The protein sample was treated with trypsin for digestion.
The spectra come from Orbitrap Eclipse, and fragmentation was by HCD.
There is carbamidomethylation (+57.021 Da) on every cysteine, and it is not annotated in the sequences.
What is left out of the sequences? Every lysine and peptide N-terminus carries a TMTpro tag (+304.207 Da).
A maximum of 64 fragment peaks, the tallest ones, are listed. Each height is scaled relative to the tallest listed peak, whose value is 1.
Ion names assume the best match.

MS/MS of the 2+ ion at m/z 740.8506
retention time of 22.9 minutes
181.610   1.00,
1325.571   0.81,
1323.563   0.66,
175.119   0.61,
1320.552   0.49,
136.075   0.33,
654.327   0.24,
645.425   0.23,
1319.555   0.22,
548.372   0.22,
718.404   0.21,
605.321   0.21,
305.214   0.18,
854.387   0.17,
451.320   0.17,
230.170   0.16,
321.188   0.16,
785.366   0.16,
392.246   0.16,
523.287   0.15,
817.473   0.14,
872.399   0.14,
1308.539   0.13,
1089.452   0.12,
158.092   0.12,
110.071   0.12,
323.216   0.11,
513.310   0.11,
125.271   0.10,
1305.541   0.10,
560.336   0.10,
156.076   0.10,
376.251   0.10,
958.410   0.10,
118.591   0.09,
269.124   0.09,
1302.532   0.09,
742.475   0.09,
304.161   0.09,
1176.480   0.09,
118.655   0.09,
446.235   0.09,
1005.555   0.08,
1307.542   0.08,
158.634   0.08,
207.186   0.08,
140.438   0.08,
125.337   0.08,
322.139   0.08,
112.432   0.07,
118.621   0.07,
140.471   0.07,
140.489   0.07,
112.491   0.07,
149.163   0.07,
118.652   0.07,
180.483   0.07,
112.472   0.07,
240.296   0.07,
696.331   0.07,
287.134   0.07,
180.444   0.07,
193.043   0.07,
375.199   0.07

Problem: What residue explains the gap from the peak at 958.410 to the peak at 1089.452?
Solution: The residue matching the gap of 131.042 is methionine (M), residue mass 131.040.

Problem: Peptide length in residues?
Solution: 10 amino acid residues.

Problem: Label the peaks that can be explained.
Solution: 175.119 [y1], 304.161 [y2], 375.199 [y3], 446.235 [y4], 696.331 [y6], 958.410 [y8], 1089.452 [y9], 392.246 [b1], 523.287 [b2], 654.327 [b3], 785.366 [b4], 872.399 [b5], 158.092 [y1-NH3], 287.134 [y2-NH3], 854.387 [b5-H2O], 322.139 [internal-SYA], 136.075 [imm Y], 305.214 [tag ion]

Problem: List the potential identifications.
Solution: SMMMSYAAER
Confidence: 99%
Not ruled out: none in contention

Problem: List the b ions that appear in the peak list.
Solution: b1, b2, b3, b4 and b5.